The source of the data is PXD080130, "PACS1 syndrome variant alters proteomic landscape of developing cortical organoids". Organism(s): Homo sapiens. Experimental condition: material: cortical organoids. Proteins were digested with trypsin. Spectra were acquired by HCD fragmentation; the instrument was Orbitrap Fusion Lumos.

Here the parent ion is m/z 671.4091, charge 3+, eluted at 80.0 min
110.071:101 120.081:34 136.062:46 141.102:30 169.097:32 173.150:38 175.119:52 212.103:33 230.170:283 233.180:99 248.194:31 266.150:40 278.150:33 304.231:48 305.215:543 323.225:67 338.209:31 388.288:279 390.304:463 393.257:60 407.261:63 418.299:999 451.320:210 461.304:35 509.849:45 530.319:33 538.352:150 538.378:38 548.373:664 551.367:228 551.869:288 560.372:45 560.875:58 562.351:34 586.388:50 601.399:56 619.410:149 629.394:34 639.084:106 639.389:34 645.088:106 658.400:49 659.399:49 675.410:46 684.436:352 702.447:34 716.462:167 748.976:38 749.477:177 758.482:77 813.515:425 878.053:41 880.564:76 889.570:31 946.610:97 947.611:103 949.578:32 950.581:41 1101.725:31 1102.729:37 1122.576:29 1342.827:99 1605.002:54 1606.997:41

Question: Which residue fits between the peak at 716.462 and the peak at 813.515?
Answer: Between the peaks lies a gap of 97.053, matching proline (P), for which the residue mass is 97.053.

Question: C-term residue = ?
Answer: The residue is lysine (K).

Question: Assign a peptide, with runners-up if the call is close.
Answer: (+304.21)-IPAK(+304.21)T(+79.97)PPAPK(+304.21) (prob. 99%)

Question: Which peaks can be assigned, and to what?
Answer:
141.102 PA-CO internal
169.097 PA internal
266.150 PPA internal
305.215 cleaved tag
390.304 a1+
407.261 y5++
418.299 b1+
451.320 y1+
509.849 b4++
548.373 y2+
551.367 b5-H3PO4++
551.869 b5-H3PO4++ isotope
586.388 b3+
601.399 y3-H2O+
619.410 y3+
716.462 y4+
748.976 y9-H3PO4++
813.515 y5+
1101.725 b5-H3PO4+
1102.729 b5-H3PO4+ isotope

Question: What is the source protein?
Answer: Microtubule-associated protein tau (MAPT, P10636), residues 488 to 497.

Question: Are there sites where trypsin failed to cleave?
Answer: 1 left uncut: after K4.